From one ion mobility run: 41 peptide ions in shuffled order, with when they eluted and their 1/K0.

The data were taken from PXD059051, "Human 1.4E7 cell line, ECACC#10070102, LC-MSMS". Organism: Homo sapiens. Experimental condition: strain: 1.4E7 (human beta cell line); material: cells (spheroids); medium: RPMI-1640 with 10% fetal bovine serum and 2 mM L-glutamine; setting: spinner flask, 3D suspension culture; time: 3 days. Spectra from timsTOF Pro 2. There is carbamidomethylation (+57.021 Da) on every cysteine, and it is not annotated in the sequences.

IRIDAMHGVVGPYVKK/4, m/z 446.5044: 22.3 min, 1/K0 0.775
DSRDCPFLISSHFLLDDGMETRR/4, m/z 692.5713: 36.9 min, 1/K0 0.901
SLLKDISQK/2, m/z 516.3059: 16.3 min, 1/K0 0.848
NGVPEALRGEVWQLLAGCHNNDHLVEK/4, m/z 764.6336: 38.6 min, 1/K0 0.938
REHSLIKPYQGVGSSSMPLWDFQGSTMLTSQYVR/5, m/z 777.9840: 36.6 min, 1/K0 1.030
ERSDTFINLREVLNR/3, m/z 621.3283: 32.7 min, 1/K0 0.857
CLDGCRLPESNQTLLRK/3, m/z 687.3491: 18.8 min, 1/K0 0.921
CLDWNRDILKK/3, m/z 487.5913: 22.7 min, 1/K0 0.764
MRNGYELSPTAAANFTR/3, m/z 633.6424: 25.0 min, 1/K0 0.944
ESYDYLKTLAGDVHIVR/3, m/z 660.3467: 35.2 min, 1/K0 0.912
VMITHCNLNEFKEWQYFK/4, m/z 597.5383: 33.3 min, 1/K0 0.861
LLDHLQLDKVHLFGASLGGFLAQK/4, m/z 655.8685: 40.8 min, 1/K0 0.912
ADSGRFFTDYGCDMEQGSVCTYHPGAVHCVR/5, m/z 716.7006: 26.5 min, 1/K0 0.933
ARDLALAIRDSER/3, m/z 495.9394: 17.3 min, 1/K0 0.804
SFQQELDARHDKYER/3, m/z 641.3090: 13.0 min, 1/K0 0.867
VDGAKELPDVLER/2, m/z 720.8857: 24.7 min, 1/K0 0.980
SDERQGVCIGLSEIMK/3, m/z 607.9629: 32.1 min, 1/K0 0.855
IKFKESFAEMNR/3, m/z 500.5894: 18.8 min, 1/K0 0.767
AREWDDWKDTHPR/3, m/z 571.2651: 14.6 min, 1/K0 0.790
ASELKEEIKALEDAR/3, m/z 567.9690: 28.8 min, 1/K0 0.853
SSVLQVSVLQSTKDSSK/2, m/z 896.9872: 24.6 min, 1/K0 1.191
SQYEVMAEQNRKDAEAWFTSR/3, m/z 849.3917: 29.8 min, 1/K0 0.988
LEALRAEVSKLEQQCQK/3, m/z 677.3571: 25.2 min, 1/K0 0.918
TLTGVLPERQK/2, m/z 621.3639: 15.5 min, 1/K0 0.942
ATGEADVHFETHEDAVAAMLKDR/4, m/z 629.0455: 28.1 min, 1/K0 0.880
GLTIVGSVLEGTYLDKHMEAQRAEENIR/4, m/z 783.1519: 35.3 min, 1/K0 0.984
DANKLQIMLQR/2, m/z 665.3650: 26.3 min, 1/K0 0.948
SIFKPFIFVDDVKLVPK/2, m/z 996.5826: 39.5 min, 1/K0 1.214
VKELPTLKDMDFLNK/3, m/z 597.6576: 32.4 min, 1/K0 0.816
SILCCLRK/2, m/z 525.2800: 16.8 min, 1/K0 0.843
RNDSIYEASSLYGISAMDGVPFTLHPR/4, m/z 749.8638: 38.8 min, 1/K0 1.002
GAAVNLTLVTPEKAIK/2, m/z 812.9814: 29.0 min, 1/K0 1.140
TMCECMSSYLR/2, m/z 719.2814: 26.1 min, 1/K0 0.975
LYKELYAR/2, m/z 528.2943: 13.7 min, 1/K0 0.861
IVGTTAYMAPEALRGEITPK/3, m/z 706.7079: 31.2 min, 1/K0 0.991
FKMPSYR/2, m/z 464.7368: 17.9 min, 1/K0 0.794
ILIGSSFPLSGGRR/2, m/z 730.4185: 29.9 min, 1/K0 1.043
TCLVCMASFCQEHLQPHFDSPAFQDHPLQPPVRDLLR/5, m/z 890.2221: 36.1 min, 1/K0 1.091
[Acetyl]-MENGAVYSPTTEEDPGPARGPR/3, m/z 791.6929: 23.1 min, 1/K0 0.988
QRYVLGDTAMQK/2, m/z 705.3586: 15.4 min, 1/K0 0.963
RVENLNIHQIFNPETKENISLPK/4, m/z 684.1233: 30.8 min, 1/K0 0.944